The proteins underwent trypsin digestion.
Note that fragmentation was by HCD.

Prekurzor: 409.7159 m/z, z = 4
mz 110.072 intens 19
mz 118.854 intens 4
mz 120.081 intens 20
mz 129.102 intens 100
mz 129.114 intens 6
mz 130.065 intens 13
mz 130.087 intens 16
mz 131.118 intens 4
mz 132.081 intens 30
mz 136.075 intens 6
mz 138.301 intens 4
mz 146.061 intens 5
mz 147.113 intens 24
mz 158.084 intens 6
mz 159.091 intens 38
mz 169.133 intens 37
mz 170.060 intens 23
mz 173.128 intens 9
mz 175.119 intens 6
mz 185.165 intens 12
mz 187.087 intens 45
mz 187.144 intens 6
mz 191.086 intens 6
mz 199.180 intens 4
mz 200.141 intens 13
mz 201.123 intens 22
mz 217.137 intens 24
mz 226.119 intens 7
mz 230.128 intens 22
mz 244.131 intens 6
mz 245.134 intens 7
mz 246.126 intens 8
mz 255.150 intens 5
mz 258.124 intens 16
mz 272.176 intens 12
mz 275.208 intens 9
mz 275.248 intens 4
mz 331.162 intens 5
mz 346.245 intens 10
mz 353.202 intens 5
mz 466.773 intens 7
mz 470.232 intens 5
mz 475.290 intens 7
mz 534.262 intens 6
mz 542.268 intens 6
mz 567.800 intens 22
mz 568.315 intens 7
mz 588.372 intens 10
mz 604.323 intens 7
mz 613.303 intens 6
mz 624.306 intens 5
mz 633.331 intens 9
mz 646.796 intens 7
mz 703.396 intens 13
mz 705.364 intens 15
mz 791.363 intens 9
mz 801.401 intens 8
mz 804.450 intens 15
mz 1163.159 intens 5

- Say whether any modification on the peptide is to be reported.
  No modification to report.

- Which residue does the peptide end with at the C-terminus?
  K, that is, lysine.

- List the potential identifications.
  AWLMSDKTDLEAKK [99%]

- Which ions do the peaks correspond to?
  y1-18 = 129.102, y1-17 = 130.087, y1 = 147.113, W immonium = 159.091, a2 = 230.128, b2 = 258.124, y2 = 275.208, SDK internal = 331.162, y3 = 346.245, b3-18 = 353.202, y8^2 = 466.773, y4 = 475.290, y10^2 = 567.800, y5 = 588.372, y11^2 = 633.331, y6 = 703.396, y7 = 804.450

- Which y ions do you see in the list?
  y1, y2, y3, y4, y5, y6, y7, y8, y10 and y11.

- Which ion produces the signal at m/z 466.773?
  Ion y8^2 is the peak at m/z 466.773: the last 8 residues (KTDLEAKK), charge 2+.

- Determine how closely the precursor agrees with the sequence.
  The m/z should be 409.7157 in theory, so the error is +0.4 ppm.

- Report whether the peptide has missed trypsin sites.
  The chain stayed uncut after K7 and K13, which makes 2.